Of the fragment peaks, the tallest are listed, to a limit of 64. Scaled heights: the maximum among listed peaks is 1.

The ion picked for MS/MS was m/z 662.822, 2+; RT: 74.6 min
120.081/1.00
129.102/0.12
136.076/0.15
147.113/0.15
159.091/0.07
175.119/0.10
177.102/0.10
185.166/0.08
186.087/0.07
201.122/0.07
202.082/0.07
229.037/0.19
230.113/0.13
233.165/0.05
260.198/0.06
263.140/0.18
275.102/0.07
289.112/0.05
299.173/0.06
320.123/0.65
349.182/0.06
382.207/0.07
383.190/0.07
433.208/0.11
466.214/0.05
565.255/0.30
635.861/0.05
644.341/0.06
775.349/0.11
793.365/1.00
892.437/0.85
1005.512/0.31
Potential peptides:
1. DGFLVEVSESSR: firm, 99%
PTMs: none | Formula: C56H89N15O22 | Bonds covered: 6 of 11 | Taxon: Homo sapiens | Measured neutral mass: 1323.629 Da
Fragment annotation:
175.119 y1
349.182 y3
565.255 y5
793.365 y7
892.437 y8
1005.512 y9
320.123 b3
433.208 b4
775.349 y7-H2O
120.081 imm. F

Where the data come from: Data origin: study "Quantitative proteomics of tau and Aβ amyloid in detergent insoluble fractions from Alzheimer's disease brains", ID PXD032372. This sample is of Homo sapiens origin. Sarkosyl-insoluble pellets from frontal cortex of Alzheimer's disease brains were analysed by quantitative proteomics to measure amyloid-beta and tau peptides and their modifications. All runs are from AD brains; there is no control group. Experimental condition: material: frontal cortex; clinical group: Alzheimer's disease. Proteolysis: trypsin. Peptides were fragmented with HCD and the spectra were recorded on Orbitrap Eclipse.